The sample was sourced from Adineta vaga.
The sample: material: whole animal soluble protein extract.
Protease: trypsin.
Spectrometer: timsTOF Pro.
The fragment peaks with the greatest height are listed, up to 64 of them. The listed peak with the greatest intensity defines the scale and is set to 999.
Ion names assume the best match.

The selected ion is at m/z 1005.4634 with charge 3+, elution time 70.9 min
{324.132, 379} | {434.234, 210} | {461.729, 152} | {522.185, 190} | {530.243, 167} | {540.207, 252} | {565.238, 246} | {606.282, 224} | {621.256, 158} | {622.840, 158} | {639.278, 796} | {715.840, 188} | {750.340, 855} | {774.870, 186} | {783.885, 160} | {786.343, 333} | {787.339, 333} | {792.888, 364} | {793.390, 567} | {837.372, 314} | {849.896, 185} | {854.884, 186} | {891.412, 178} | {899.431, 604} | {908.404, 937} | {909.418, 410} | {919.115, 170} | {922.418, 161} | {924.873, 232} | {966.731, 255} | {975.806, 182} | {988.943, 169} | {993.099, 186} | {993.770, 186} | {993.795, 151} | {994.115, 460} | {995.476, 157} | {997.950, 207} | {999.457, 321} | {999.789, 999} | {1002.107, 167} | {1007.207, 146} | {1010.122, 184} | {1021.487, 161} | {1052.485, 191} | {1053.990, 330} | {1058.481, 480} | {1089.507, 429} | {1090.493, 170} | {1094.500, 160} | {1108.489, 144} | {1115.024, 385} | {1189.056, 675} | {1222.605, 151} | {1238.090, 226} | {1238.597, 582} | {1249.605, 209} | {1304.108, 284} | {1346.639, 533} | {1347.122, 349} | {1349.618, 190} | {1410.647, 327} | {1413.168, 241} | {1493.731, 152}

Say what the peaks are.
434.234 [y_4], 606.282 [y_6], 750.340 [y_8], 837.372 [y_9], 908.404 [y_10], 1021.487 [y_11], 1249.605 [y_13], 792.888 [y_16 2+], 849.896 [y_17 2+], 1058.481 [y_20 2+], 1115.024 [y_21 2+], 1238.090 [y_23 2+], 1410.647 [y_26 2+], 324.132 [b_3], 540.207 [b_5], 639.278 [b_6], 786.343 [b_7], 899.431 [b_8], 1053.990 [b_18 2+], 1089.507 [b_19 2+], 783.885 [y_16-H2O 2+], 621.256 [b_6-H2O], 988.943 [b_17-NH3 2+], 999.457 [precursor-H2O 3+], 999.789 [precursor-NH3 3+], 787.339 [b_7 isotope], 793.390 [y_16 2+ isotope], 1238.597 [y_23 2+ isotope]

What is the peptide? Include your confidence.
GHESEVFIC[Carbamidomethyl]AWNPTHDLLASGSGDSTAR, probability 0.99

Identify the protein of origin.
Uncharacterized protein (XAT740_LOCUS7258, A0A813YLC6, Adineta ricciae), residues 315 to 342; number of other genes with the same peptide: 19.